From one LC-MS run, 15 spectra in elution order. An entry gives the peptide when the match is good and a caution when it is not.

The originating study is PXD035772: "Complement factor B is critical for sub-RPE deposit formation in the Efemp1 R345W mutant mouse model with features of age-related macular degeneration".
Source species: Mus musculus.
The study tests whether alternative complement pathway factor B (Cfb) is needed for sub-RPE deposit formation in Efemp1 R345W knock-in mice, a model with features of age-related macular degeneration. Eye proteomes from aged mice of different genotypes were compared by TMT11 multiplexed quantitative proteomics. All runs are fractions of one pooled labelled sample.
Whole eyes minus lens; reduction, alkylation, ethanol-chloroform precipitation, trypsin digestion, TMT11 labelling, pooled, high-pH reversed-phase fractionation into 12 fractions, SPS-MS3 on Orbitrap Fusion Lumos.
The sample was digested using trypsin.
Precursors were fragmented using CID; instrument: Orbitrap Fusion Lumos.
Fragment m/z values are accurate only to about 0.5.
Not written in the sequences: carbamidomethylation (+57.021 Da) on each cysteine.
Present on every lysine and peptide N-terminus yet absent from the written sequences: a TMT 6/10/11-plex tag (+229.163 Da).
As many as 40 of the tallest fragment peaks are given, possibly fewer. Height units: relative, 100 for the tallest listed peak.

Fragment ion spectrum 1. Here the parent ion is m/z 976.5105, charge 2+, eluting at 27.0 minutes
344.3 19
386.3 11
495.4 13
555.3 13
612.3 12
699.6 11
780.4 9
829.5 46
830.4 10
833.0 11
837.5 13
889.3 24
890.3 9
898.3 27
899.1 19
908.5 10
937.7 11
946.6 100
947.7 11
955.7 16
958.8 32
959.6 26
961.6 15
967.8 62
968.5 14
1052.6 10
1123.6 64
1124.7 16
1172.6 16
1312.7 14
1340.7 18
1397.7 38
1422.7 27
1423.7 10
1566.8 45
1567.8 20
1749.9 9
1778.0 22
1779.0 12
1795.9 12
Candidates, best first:
- RGSP(ox)GEAGSAGPAGPP(ox)GLR | 65%
Measured neutral mass: 1951.006 Da
Ion assignments: 555.3 [y5] | 612.3 [y6] | 780.4 [y8] | 837.5 [y9] | 908.5 [y10] | 1052.6 [y12] | 1123.6 [y13] | 1422.7 [y16] | 1566.8 [y18] | 386.3 [b1] | 829.5 [b6] | 1172.6 [b11] | 1340.7 [b13] | 1397.7 [b14] | 699.6 [b14^2] | 833.0 [b17^2] | 1778.0 [b18] | 1312.7 [a13] | 1749.9 [a18] | 967.8 [p-H2O^2] | 830.4 [b6 iso1] | 1124.7 [y13 iso1] | 1423.7 [y16 iso1] | 1567.8 [y18 iso1] | 1779.0 [b18 iso1]

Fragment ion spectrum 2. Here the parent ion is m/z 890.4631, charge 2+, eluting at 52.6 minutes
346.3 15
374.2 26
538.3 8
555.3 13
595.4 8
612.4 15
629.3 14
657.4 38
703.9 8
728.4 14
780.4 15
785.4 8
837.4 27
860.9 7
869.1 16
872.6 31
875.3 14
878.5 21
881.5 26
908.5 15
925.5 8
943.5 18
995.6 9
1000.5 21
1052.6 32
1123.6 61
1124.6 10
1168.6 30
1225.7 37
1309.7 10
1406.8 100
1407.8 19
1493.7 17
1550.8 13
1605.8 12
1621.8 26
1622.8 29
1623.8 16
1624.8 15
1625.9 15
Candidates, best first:
- GSPGEAGSAGPAGPP(ox)GLR | 65%
Measured neutral mass: 1778.912 Da
Ion assignments: 555.3 [y5] | 612.4 [y6] | 780.4 [y8] | 837.4 [y9] | 908.5 [y10] | 995.6 [y11] | 1052.6 [y12] | 1123.6 [y13] | 1309.7 [y15] | 1406.8 [y16] | 703.9 [y16^2] | 1493.7 [y17] | 374.2 [b2] | 657.4 [b5] | 728.4 [b6] | 785.4 [b7] | 872.6 [b8] | 943.5 [b9] | 1000.5 [b10] | 1168.6 [b12] | 1225.7 [b13] | 1605.8 [b17] | 538.3 [y5-NH3] | 595.4 [y6-NH3] | 925.5 [b9-H2O] | 346.3 [a2] | 629.3 [a5] | 881.5 [p-H2O^2] | 1124.6 [y13 iso1] | 1407.8 [y16 iso1]

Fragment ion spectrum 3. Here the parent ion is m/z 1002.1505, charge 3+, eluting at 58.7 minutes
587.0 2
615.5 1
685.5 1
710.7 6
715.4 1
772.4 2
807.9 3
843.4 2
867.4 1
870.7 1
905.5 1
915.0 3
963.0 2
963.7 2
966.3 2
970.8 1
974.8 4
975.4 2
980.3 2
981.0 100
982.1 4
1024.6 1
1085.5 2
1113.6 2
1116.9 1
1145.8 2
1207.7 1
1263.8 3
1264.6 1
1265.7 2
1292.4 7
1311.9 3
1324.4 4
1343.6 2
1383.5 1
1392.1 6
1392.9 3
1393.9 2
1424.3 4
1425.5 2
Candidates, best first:
- QGPSGSSGERGPP(ox)GPM(ox)GPPGLAGPP(ox)GESGR | 15%
- QGPSGSSGERGPP(ox)GP(ox)MGPPGLAGPP(ox)GESGR | 5%
- QGPSGSSGERGP(ox)P(ox)GPMGPPGLAGPP(ox)GESGR | 5%
Measured neutral mass: 3003.430 Da
Ion assignments for the first candidate: 1324.4 [y29^2] | 1343.6 [b27^2]

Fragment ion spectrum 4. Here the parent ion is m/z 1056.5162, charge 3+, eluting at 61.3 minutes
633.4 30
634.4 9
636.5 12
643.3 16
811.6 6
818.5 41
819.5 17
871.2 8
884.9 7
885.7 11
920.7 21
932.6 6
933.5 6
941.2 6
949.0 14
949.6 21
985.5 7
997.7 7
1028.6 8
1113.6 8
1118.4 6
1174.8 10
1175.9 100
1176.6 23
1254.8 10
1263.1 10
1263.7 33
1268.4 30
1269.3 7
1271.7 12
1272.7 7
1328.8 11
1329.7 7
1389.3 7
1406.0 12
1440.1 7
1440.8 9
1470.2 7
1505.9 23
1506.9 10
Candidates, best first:
- GAP(ox)GDRGEAGP(ox)P(ox)GPAGFAGP(ox)P(ox)GADGQP(ox)GAK | 20%
- GAP(ox)GDRGEAGPP(ox)GP(ox)AGFAGP(ox)P(ox)GADGQP(ox)GAK | 20%
Measured neutral mass: 3166.527 Da
Ion assignments for the first candidate: 1271.7 [y11] | 636.5 [y11^2] | 1328.8 [y12] | 1263.1 [y25^2] | 1406.0 [y28^2] | 643.3 [b5] | 985.5 [b8] | 1113.6 [b10] | 811.6 [b16^2] | 884.9 [b17^2] | 920.7 [b18^2] | 949.0 [b19^2] | 1174.8 [b24-H2O^2] | 1272.7 [y11 iso1] | 1329.7 [y12 iso1]

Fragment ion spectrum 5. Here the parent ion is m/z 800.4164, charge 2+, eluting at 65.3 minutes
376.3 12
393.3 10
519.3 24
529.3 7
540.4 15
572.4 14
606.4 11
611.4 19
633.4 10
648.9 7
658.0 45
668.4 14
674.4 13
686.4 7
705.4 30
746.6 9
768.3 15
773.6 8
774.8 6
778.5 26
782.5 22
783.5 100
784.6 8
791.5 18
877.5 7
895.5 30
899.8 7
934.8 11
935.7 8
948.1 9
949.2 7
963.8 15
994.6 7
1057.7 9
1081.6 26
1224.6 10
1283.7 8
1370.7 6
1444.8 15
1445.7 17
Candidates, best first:
- SSDADW(kyn)VTEK | 85%
Modified residues: oxidation to kynurenine on W6 | Measured neutral mass: 1598.818 Da
Ion assignments: 606.4 [y3] | 705.4 [y4] | 895.5 [y5] | 1081.6 [y7] | 1283.7 [y9] | 519.3 [b3] | 994.6 [b7] | 1224.6 [b9] | 633.4 [y9-H2O^2] | 572.4 [b4-H2O] | 376.3 [y1 or a2] | 791.5 [p-H2O^2]

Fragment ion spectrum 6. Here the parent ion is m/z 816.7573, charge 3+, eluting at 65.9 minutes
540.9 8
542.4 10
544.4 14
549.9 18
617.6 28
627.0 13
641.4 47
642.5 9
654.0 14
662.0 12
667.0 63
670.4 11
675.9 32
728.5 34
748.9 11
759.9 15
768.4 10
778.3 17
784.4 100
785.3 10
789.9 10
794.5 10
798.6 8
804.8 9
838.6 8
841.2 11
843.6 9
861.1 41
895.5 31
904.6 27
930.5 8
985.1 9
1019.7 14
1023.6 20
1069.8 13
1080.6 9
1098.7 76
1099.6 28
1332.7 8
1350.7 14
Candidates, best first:
- RSSQPS(ph)PTTVPASDSPPAK | 80%
Measured neutral mass: 2447.250 Da
Ion assignments: 544.4 [y3] | 641.4 [y4] | 728.5 [y5] | 843.6 [y6] | 930.5 [y7] | 1098.7 [y9] | 549.9 [y9^2] | 748.9 [y13^2] | 1350.7 [b10] | 675.9 [b10^2] | 759.9 [b12^2] | 861.1 [b14^2] | 904.6 [b15^2] | 540.9 [y9-H2O^2] | 542.4 [b3-H2O] | 670.4 [b4-H2O] | 768.4 [b5-NH3] | 617.6 [b9-H2O^2] | 1332.7 [b10-H2O] | 667.0 [b10-H2O^2] | 794.5 [b13-H2O^2] | 895.5 [b15-H2O^2] | 784.4 [p-H3PO4^3] | 642.5 [y4 iso1] | 1099.6 [y9 iso1]

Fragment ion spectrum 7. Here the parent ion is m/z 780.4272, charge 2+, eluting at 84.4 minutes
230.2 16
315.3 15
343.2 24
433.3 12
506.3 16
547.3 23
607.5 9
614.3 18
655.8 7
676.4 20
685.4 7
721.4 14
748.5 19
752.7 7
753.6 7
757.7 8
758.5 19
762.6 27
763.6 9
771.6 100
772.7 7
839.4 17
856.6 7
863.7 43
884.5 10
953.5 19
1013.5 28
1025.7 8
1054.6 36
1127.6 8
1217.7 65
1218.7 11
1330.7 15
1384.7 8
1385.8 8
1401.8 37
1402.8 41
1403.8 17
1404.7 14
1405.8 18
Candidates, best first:
- IYTNYENGK | 99%
Modified residues: only the fixed ones | Measured neutral mass: 1558.840 Da | Specificity: one end was not made by the enzyme
Ion assignments: 433.3 [y2] | 547.3 [y3] | 676.4 [y4] | 839.4 [y5] | 953.5 [y6] | 1054.6 [y7] | 1217.7 [y8] | 343.2 [b1] | 506.3 [b2] | 607.5 [b3] | 721.4 [b4] | 884.5 [b5] | 1013.5 [b6] | 1127.6 [b7] | 315.3 [a1] | 856.6 [a5] | 771.6 [p-H2O^2] | 1218.7 [y8 iso1]

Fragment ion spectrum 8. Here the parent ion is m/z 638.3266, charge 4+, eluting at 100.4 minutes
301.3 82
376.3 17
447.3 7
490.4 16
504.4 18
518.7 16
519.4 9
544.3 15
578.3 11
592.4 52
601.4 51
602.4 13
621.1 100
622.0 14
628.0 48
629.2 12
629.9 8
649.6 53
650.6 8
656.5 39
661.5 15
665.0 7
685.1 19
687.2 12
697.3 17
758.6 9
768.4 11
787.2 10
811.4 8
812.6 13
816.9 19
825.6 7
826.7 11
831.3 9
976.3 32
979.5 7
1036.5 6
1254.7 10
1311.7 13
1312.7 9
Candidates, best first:
- GEAGPP(ox)GPAGFAGPP(ox)GADGQPGAK | 35%
Measured neutral mass: 2549.277 Da
Ion assignments: 376.3 [y1] | 447.3 [y2] | 504.4 [y3] | 601.4 [y4] | 301.3 [y4^2] | 544.3 [b4] | 811.4 [b7] | 979.5 [b9] | 490.4 [b9^2] | 1036.5 [b10] | 592.4 [b11^2] | 1254.7 [b12] | 628.0 [b12^2] | 1311.7 [b13] | 656.5 [b13^2] | 825.6 [b17^2] | 602.4 [y4 iso1] | 1312.7 [b13 iso1]

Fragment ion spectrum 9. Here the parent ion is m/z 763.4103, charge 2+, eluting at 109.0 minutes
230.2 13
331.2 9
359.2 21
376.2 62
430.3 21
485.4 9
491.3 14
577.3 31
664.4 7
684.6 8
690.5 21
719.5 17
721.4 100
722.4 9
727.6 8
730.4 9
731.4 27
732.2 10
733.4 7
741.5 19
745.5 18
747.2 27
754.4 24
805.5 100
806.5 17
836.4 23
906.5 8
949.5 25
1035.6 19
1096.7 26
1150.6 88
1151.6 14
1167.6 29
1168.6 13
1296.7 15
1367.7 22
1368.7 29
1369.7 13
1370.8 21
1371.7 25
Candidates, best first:
- EAFLN(deam)TEDK | 99%
Modified residues: deamidation on N5 | Measured neutral mass: 1524.806 Da
Ion assignments: 376.2 [y1] | 491.3 [y2] | 721.4 [y4] | 836.4 [y5] | 949.5 [y6] | 1096.7 [y7] | 1167.6 [y8] | 359.2 [b1] | 430.3 [b2] | 577.3 [b3] | 690.5 [b4] | 805.5 [b5] | 906.5 [b6] | 1035.6 [b7] | 1150.6 [b8] | 331.2 [a1] | 754.4 [p-H2O^2] | 722.4 [y4 iso1] | 806.5 [b5 iso1] | 1151.6 [b8 iso1] | 1168.6 [y8 iso1]

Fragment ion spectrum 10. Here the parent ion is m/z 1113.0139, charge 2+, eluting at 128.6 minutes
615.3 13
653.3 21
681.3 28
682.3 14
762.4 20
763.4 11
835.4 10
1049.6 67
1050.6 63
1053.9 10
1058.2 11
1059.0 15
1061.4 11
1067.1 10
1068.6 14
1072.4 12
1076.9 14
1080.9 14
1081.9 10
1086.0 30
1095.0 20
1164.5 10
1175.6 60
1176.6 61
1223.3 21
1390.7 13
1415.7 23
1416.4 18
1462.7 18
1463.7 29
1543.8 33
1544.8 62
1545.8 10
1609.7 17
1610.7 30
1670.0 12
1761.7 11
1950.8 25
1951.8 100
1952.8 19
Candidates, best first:
- SFGCPGPQDTGEFPEDVR via the M+1 peak | 65%
- SFGCPGPQ(deam)DTGEFPEDVR | 25%
Measured neutral mass: 2224.013 Da (M+1 peak)
Ion assignments for the first candidate: 615.3 [y5] | 762.4 [y6] | 1049.6 [y9] | 1164.5 [y10] | 1543.8 [y14] | 681.3 [b4] | 835.4 [b6] | 1175.6 [b9] | 1462.7 [b12] | 1609.7 [b13] | 1950.8 [b16] | 653.3 [a4] | 682.3 [b4 iso1] | 763.4 [y6 iso1]

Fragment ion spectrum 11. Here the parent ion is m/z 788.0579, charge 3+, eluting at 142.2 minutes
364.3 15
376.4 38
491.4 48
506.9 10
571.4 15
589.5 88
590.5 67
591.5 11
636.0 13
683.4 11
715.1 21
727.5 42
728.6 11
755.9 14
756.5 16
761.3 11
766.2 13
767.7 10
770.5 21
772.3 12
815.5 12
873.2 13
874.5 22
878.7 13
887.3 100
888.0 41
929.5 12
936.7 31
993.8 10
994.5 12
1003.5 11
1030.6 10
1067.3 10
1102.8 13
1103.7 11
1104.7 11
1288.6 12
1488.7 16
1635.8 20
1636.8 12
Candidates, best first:
- PFDPENTEEAEFHVDK | 99%
Modified residues: only the fixed ones | Measured neutral mass: 2361.152 Da
Ion assignments: 376.4 [y1] | 491.4 [y2] | 590.5 [y3] | 727.5 [y4] | 364.3 [y4^2] | 874.5 [y5] | 1003.5 [y6] | 589.5 [b3] | 815.5 [b5] | 929.5 [b6] | 1030.6 [b7] | 1288.6 [b9] | 1488.7 [b11] | 1635.8 [b12] | 936.7 [b14^2] | 993.8 [b15^2] | 636.0 [b9-H2O^2] | 571.4 [b8-H2O^2 or b3-H2O] | 878.7 [y13-H2O^2 or b13-NH3^2] | 887.3 [b13^2 or y13^2] | 591.5 [y3 iso1] | 728.6 [y4 iso1] | 1636.8 [b12 iso1]

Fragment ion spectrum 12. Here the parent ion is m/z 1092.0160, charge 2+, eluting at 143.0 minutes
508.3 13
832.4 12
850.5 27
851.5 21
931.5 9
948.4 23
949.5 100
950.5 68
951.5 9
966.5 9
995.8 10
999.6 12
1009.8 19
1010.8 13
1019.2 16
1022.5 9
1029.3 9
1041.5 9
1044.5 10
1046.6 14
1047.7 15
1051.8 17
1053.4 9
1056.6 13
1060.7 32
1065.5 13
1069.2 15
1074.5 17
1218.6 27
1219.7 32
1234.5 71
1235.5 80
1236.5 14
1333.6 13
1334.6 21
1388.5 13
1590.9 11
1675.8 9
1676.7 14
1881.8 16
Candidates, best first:
- YDGATIVPGDQGADYQHF | 90%
Modified residues: only the fixed ones | Measured neutral mass: 2182.017 Da | Specificity: one end was not made by the enzyme
Ion assignments: 1234.5 [y11] | 1333.6 [y12] | 1675.8 [y16] | 508.3 [b2] | 850.5 [b6] | 949.5 [b7] | 1046.6 [b8] | 1218.6 [b10] | 948.4 [y8-NH3] | 832.4 [b6-H2O] | 931.5 [b7-H2O] | 950.5 [b7 iso1]

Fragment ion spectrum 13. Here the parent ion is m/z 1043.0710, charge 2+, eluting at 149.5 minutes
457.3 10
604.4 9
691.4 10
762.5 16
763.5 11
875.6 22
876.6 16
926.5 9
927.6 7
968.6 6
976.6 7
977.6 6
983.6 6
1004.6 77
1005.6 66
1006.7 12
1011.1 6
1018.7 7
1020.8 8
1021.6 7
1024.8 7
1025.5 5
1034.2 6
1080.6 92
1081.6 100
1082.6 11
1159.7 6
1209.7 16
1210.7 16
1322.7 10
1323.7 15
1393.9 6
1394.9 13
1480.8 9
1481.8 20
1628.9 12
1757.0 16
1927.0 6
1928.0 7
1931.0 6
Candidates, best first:
- VQFSALEPGPGPSAQTIR via the M+1 peak | 90%
Modified residues: only the fixed ones | Measured neutral mass: 2084.127 Da (M+1 peak)
Ion assignments: 926.5 [y9] | 983.6 [y10] | 1080.6 [y11] | 1209.7 [y12] | 1322.7 [y13] | 1393.9 [y14] | 1480.8 [y15] | 457.3 [b2] | 604.4 [b3] | 691.4 [b4] | 762.5 [b5] | 875.6 [b6] | 1004.6 [b7] | 976.6 [a7] | 927.6 [y9 iso1]

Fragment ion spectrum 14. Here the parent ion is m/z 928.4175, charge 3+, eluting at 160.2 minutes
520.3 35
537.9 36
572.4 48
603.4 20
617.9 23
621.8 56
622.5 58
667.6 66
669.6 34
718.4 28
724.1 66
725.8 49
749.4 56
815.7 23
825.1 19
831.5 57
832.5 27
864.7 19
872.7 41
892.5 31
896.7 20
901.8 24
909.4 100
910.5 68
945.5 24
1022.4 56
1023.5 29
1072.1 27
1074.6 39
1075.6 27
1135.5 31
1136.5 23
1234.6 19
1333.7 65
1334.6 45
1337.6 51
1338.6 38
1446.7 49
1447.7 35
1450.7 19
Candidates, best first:
- NCVDINECVLN(deam)SLLCDNGQCR | 85%
- NCVDINECVLNSLLCDN(deam)GQCR | 5%
Modified residues: deamidation on N11 | Measured neutral mass: 2782.231 Da
Ion assignments for the first candidate: 520.3 [y4] | 749.4 [y6] | 909.4 [y7] | 1022.4 [y8] | 1135.5 [y9] | 1337.6 [y11] | 669.6 [y11^2] | 1450.7 [y12] | 725.8 [y12^2] | 603.4 [b3] | 718.4 [b4] | 831.5 [b5] | 945.5 [b6] | 1074.6 [b7] | 1234.6 [b8] | 617.9 [b8^2] | 1333.7 [b9] | 1446.7 [b10] | 724.1 [b10^2] | 825.1 [b12^2] | 832.5 [b5 iso1] | 910.5 [y7 iso1] | 1023.5 [y8 iso1] | 1136.5 [y9 iso1] | 1334.6 [b9 iso1] | 1338.6 [y11 iso1] | 1447.7 [b10 iso1]

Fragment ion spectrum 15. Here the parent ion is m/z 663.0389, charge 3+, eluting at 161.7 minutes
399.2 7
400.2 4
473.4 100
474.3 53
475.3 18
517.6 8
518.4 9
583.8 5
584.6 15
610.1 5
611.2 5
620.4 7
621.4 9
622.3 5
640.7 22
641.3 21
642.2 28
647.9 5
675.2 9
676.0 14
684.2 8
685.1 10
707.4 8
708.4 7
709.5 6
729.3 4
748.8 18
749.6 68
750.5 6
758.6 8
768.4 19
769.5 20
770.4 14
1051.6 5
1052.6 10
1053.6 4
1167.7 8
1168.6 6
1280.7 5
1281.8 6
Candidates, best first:
- GPGVDLPSVDLSM(ox)PK via the M+1 peak | 85%
Modified residues: oxidation on M13 | Measured neutral mass: 1986.095 Da (M+1 peak)
Ion assignments: 473.4 [y2] | 620.4 [y3] | 707.4 [y4] | 610.1 [y9^2] | 768.4 [b6] | 1051.6 [b9] | 583.8 [b10^2] | 640.7 [b11^2] | 684.2 [b12^2]